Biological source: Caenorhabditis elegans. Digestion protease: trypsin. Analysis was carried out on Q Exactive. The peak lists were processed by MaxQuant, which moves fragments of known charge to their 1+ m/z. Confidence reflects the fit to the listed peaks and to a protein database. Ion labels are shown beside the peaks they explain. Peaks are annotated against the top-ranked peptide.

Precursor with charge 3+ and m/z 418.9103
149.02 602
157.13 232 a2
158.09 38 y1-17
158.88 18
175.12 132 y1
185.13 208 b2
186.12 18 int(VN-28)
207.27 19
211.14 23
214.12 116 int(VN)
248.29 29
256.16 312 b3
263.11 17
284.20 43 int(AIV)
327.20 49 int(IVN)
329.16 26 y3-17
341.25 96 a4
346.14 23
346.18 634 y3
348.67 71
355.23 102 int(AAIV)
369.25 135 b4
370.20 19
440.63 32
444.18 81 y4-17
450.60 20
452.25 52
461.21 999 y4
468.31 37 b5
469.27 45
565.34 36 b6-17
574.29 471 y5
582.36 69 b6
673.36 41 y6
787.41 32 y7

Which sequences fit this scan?
LAAIVNVIDGNR
How sure: secure, 99%

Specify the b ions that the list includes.
b2, b3, b4, b5 and b6.

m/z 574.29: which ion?
m/z 574.29: y5, the last 5 residues (IDGNR), charge 1+.

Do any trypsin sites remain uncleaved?
No site was missed.